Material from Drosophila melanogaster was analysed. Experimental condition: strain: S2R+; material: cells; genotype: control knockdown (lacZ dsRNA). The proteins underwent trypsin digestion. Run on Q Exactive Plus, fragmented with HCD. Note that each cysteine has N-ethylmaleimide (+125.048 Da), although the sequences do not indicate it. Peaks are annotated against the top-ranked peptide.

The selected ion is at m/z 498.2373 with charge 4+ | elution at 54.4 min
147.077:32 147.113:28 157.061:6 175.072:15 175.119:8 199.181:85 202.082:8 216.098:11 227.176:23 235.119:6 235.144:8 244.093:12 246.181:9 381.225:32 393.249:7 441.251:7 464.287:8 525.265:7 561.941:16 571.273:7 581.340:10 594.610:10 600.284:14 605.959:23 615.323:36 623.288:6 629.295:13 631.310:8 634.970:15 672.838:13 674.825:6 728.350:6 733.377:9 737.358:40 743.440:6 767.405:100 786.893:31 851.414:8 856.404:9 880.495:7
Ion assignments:
  147.077 a2
  147.113 y1
  157.061 b2-H2O
  175.072 b2
  246.181 y2
  393.249 y3
  464.287 y4
  605.959 y15 3+
  615.323 y10 2+
  634.970 y16 3+
  672.838 y11 2+
  728.350 y12-H2O 2+
  737.358 y12 2+
  786.893 y13 2+
  851.414 y14 2+
Shortlist:
#1 SSNEVEDHRSEQQAFVK	firm
Formula: C82H128N26O32; Calculated mass: 1988.9188 Da; Explained intensity: 39%; From protein: 205 kDa microtubule-associated protein (Map205, P23226); Organism: Drosophila melanogaster; Stretches of unproven order: H8-Q13